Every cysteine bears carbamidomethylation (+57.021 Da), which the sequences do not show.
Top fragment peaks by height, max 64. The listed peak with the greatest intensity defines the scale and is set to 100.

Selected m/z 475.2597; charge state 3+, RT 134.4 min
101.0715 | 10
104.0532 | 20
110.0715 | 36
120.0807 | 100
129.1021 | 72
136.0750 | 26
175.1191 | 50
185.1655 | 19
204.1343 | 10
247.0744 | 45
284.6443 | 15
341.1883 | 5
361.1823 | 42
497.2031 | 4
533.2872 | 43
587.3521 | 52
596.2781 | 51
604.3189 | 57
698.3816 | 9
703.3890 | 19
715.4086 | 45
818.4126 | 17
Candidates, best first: {"GSHTNVIQLLGER": "very strong, 99%"}
Calculated monoisotopic mass: 1422.7579 Da
Mass error: -0.5 ppm
Matched intensity: 39%
Neutral mass: 1422.757 Da
Fragment ions:
mz,ion
101.0715,imm. Q
110.0715,imm. H
175.1191,y1
361.1823,y3
587.3521,y5
596.2781,b6
698.3816,y6-NH3
715.4086,y6
Apparently also in the isolation window: MDVAAMVGR [z=2] - b2 247.0744, y5 533.2872, y6 604.3189, y7 703.3890, y8 818.4126

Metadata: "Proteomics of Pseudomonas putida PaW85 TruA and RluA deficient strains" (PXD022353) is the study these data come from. The specimen is from Pseudomonas putida KT2440. Recorded for this sample: strain: PaW85 (KT2440 isogenic); material: whole cells; genotype: truA deletion; medium: M9 glucose + casamino acids; time: mid-log phase. The enzyme used for digestion was trypsin. MS instrument: LTQ Orbitrap XL.